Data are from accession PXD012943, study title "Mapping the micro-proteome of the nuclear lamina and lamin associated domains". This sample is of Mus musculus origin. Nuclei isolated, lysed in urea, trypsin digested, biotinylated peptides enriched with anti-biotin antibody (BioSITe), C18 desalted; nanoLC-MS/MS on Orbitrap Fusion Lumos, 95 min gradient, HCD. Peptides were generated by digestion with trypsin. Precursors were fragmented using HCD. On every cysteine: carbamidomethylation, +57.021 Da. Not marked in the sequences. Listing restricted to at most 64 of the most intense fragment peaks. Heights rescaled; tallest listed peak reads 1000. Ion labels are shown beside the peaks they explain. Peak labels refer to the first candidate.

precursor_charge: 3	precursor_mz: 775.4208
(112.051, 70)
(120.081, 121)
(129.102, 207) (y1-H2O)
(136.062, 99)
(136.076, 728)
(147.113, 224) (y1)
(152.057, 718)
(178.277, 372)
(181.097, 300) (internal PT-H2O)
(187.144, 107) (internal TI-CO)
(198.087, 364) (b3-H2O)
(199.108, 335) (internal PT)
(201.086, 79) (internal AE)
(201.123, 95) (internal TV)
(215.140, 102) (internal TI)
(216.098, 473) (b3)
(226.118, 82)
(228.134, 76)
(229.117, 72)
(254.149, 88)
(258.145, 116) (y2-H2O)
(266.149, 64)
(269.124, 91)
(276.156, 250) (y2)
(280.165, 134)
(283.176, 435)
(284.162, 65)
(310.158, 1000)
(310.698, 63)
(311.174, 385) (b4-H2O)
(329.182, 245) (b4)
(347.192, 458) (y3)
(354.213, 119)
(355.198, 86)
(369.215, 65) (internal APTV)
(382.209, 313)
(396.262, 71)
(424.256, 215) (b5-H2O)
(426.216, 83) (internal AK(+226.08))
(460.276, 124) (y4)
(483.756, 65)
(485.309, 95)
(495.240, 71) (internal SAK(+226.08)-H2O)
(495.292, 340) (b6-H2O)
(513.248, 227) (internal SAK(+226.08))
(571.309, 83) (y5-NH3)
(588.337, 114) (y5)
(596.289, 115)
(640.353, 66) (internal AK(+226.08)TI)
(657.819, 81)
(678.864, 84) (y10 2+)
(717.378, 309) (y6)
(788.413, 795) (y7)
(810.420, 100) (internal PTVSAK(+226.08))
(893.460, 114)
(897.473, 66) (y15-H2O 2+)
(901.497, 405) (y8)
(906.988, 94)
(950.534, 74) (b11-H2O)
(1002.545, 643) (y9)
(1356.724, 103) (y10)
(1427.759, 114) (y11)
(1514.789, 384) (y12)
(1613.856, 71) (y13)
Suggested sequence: GGTILAPTVSAK(+226.08)TIAEQLAEK (confidence 90%)
PTMs: biotinylation on K12 | Theoretical neutral mass: 2323.2457 Da | Species: Mus musculus | Precursor neutral mass: 2323.241 Da